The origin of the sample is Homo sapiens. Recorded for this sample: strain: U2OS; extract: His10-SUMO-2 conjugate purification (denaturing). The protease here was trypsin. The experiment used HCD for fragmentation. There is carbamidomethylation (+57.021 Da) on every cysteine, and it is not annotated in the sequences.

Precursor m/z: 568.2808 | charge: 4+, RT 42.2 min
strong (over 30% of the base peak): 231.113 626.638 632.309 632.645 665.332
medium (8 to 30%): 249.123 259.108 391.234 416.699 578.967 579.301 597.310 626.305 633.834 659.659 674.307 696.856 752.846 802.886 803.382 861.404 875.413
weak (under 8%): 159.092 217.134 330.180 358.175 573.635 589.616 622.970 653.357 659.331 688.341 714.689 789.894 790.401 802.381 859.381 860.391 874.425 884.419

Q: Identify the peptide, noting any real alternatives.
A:
1) EFVCRWQACTREQKPFK (prob. 0.99)

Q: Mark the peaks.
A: 632.645 y14 3+ isotope, 632.309 y14 3+, 665.332 y15 3+, 579.301 y13 3+ isotope, 249.123 a2, 391.234 y3, 578.967 y13 3+, 674.307 b5-H2O, 597.310 y9 2+, 259.108 b2-H2O, 696.856 y11 2+, 860.391 b6-H2O, 688.341 y11-NH3 2+, 790.401 y12 2+ isotope, 358.175 b3-H2O, 789.894 y12 2+, 159.092 immonium W

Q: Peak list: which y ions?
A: y3, y9, y11, y12, y13, y14 and y15.

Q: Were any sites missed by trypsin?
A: 2, C-terminal to R5 and R11.